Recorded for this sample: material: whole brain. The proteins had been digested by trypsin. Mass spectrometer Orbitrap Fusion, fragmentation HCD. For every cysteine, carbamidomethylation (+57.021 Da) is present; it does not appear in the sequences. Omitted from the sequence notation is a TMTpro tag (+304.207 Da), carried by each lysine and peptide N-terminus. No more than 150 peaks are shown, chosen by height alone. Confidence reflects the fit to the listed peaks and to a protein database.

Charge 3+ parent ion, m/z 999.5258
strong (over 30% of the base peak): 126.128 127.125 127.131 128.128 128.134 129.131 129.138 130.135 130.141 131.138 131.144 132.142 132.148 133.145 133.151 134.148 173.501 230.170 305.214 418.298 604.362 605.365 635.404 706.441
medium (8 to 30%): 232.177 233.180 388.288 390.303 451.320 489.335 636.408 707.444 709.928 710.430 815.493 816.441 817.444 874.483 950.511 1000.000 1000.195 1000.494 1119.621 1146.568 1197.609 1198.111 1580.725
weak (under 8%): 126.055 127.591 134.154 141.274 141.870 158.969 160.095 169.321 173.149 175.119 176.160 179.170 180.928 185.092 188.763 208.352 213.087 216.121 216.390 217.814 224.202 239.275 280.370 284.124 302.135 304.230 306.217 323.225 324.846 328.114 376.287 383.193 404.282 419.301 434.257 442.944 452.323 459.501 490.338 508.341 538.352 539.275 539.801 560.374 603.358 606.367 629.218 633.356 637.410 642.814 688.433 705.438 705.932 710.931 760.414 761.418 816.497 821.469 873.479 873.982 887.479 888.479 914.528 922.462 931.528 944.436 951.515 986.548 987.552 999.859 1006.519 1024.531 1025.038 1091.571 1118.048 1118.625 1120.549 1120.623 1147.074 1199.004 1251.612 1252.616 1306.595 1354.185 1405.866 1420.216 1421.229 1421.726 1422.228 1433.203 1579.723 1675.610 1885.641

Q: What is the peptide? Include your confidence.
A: IADPDAVKPDDWDEDAPSK (prob. 99%)

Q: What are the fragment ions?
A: 451.32 -> y1 | 538.35 -> y2 | 635.40 -> y3 | 706.44 -> y4 | 821.47 -> y5 | 950.51 -> y6 | 1251.61 -> y8 | 418.30 -> b1 | 489.34 -> b2 | 604.36 -> b3 | 816.44 -> b5 | 887.48 -> b6 | 986.55 -> b7 | 709.93 -> b8 2+ | 873.48 -> b11 2+ | 688.43 -> y4-H2O | 390.30 -> a1 | 185.09 -> internal-PS | 213.09 -> internal-DP | 284.12 -> internal-ADP | 328.11 -> internal-DPD | 383.19 -> internal-PDAV | 629.22 -> internal-PDDWD | 760.41 -> internal-KPDD | 815.49 -> internal-PDAVK | 305.21 -> tag ion | 126.13 -> reporter ion | 127.13 -> reporter ion | 127.13 -> reporter ion | 128.13 -> reporter ion | 128.13 -> reporter ion | 129.13 -> reporter ion | 129.14 -> reporter ion | 130.14 -> reporter ion | 130.14 -> reporter ion | 131.14 -> reporter ion | 131.14 -> reporter ion | 132.14 -> reporter ion | 132.15 -> reporter ion | 133.15 -> reporter ion | 133.15 -> reporter ion | 134.15 -> reporter ion | 134.15 -> reporter ion | 306.22 -> tag ion isotope | 419.30 -> b1 isotope | 452.32 -> y1 isotope | 490.34 -> b2 isotope | 605.37 -> b3 isotope | 606.37 -> b3 2nd isotope | 636.41 -> y3 isotope | 637.41 -> y3 2nd isotope | 707.44 -> y4 isotope | 710.43 -> b8 2+ isotope | 710.93 -> b8 2+ 2nd isotope | 816.50 -> internal-PDAVK isotope | 817.44 -> b5 isotope | 873.98 -> b11 2+ isotope | 888.48 -> b6 isotope | 951.52 -> y6 isotope | 987.55 -> b7 isotope | 1252.62 -> y8 isotope